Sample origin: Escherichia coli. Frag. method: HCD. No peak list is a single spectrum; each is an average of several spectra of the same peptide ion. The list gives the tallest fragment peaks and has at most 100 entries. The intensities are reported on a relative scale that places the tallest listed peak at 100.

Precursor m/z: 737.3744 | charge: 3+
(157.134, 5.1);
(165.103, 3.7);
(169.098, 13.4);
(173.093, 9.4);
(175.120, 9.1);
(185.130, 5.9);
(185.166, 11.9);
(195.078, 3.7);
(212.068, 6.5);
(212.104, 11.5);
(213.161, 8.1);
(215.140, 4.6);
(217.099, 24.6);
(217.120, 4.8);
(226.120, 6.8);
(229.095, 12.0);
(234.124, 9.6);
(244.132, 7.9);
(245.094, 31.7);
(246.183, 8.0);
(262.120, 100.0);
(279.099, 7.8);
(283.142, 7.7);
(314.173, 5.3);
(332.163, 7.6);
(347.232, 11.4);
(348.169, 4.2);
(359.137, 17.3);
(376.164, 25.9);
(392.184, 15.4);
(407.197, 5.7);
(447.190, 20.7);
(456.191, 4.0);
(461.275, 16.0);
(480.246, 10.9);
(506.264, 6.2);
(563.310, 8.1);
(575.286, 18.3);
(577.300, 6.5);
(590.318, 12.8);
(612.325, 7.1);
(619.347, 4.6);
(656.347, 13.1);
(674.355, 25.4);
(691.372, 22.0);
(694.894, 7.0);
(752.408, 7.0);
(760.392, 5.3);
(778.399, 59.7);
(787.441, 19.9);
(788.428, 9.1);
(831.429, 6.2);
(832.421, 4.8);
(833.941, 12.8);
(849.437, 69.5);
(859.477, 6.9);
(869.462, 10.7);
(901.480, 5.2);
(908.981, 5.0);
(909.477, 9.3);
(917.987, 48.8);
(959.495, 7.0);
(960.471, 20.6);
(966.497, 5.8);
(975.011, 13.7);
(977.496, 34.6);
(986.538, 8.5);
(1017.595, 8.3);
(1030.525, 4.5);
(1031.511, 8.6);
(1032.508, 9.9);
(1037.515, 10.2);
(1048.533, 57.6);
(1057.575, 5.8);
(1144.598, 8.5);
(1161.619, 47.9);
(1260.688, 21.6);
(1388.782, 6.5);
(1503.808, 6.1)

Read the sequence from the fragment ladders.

Charge 3+ and m/z 737.3744 put the neutral mass of the precursor at 2209.101 Da.

y series, C-terminal residue first, counted from water plus a proton (19.018):
y2 246.183: +227.165 = a gap, perhaps K + V
y3 347.232: +101.049 = T
y4 461.275: +114.043 = N
y5 590.318: +129.043 = E
y6 691.372: +101.054 = T
y7 778.399: +87.027 = S
y8 849.437: +71.038 = A
y9 977.496: +128.059 = Q
y10 1048.533: +71.037 = A
y11 1161.619: +113.086 = L/I
y12 1260.688: +99.069 = V
y13 1388.782: +128.094 = K
y14 1503.808: +115.026 = D
Mass difference, last y ion to MH+: 706.30 = a stretch that the mass alone does not identify

b series read N-terminus first; origin at a proton (1.007):
b2 262.120: +261.113 = a gap, perhaps F + N
b3 376.164: +114.044 = N

The complement of y 1503.808 lies 331.14 from b 376.164: a stretch that the mass alone does not identify

These steps get as far as [gap 261.113]N[gap 331.14]DKVLAQASTENT[gap 227.165], leaving the gaps open. Leu and Ile weigh the same, so both are written L.

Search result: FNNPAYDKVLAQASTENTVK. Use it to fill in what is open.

The gap of 261.113 is FN, calculated 261.111.
The gap of 331.14 is PAY, calculated 331.153.
The gap of 227.165 is VK, calculated 227.163.
Its calculated mass is 2209.102 Da, and the precursor gives 2209.101.

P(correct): 0.99
Marked peaks: b(2) = 262.120; y(8) = 849.437; y(7) = 778.399; y(10) = 1048.533; y(17)++ = 917.987; y(11) = 1161.619; y(9) = 977.496; b(2)-NH3 = 245.094; b(3) = 376.164; internal-PAYDKV = 674.355; y(6) = 691.372; y(12) = 1260.688; internal-PAYD = 447.190; y(9)-NH3 = 960.471; internal-PAYDK = 575.286; b(3)-NH3 = 359.137; y(4) = 461.275; y(18)++ = 975.011; internal-PA = 169.098; y(15)++ = 833.941; y(5) = 590.318; internal-NN = 229.095; internal-VL-CO = 185.166; internal-NP = 212.104; y(3) = 347.232; y(9)-H2O++ = 480.246; y(16)++ = 869.462; b(19)++ = 1032.508; a(2) = 234.124; y(17)-NH3++ = 909.477; b(9)-H2O = 1031.511; internal-VL = 213.161; y(2) = 246.183; internal-DK = 244.132; internal-YD = 279.099; internal-NPA = 283.142; internal-PAY = 332.163; y(17)+++ = 612.325; y(13)++ = 694.894; y(14)++ = 752.408; y(13) = 1388.782; y(8)-H2O = 831.429; internal-YDKV = 506.264; y(14) = 1503.808; internal-LA = 185.130; y(18)-NH3++ = 966.497; internal-YDK = 407.197; b(14)++ = 760.392; internal-LA-CO = 157.134; y(17)-H2O++ = 908.981; y(8)-H2O isotope = 832.421; y(10)-H2O = 1030.525; a(3) = 348.169; b(4)-NH3 = 456.191